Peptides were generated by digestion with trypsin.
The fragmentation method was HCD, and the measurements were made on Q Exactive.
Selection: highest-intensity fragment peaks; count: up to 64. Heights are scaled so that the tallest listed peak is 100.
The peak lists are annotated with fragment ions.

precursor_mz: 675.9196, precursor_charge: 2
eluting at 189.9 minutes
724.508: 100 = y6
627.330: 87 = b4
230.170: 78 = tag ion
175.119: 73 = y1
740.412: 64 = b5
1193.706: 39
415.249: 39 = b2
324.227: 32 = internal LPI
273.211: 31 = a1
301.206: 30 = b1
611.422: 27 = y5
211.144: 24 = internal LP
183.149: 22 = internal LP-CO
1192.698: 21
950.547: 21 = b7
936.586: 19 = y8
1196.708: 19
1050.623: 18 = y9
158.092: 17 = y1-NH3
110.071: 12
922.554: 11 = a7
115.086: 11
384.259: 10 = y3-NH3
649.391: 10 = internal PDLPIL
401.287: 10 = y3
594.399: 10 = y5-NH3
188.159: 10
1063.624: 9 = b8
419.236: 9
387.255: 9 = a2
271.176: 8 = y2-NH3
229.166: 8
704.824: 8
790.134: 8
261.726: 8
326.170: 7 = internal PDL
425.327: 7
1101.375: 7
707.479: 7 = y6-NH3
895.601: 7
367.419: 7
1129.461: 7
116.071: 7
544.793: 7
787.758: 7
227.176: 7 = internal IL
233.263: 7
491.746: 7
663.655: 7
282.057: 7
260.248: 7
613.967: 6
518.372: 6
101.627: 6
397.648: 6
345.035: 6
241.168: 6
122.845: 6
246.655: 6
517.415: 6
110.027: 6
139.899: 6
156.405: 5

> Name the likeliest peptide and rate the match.
[+229.1629]-ANPDLPILIR (almost certain, 99%)

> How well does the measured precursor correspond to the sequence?
Error in ppm: +0.9 (calculated m/z 675.9190).

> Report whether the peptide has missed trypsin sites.
No site was missed.

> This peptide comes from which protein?
NADH dehydrogenase [ubiquinone] 1 alpha subcomplex subunit 2 (NDUFA2, G1SLD1), residues 47 to 56.